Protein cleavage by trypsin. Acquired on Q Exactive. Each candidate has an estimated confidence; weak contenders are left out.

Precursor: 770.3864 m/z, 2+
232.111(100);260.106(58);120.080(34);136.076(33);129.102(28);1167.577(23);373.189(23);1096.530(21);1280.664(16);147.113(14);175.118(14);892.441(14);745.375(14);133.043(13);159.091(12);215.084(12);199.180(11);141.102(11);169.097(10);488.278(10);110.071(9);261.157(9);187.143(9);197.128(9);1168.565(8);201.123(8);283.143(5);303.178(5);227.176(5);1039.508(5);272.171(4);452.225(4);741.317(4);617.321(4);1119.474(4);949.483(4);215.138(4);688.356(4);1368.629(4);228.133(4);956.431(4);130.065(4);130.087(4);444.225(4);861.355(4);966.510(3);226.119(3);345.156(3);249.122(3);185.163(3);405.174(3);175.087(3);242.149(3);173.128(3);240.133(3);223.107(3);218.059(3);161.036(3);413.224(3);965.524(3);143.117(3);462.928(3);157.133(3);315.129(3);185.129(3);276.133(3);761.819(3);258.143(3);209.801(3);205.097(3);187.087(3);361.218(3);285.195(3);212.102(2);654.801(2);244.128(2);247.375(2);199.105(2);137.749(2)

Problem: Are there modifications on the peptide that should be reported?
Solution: Yes. Modification entry: carbamidomethylation on C1.

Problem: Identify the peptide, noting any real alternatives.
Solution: C(+57.02)VLAGFFGAENLNK
Conf.: high, 99%
Alternatives: n/a

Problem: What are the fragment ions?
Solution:
  147.11 y1
  261.16 y2
  488.28 y4
  617.32 y5
  688.36 y6
  745.38 y7
  892.44 y8
  1039.51 y9
  1096.53 y10
  1167.58 y11
  1280.66 y12
  260.11 b2
  373.19 b3
  444.23 b4
  129.10 y1-H2O
  130.09 y1-NH3
  244.13 y2-NH3
  133.04 a1
  232.11 a2
  157.13 internal LA-CO
  185.13 internal LA
  205.10 internal GF
  228.13 internal NL
  242.15 internal LAG
  276.13 internal AGF
  315.13 internal AEN
  405.17 internal FGAE
  120.08 immonium F

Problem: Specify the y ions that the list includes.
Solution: y1, y2, y4, y5, y6, y7, y8, y9, y10, y11 and y12.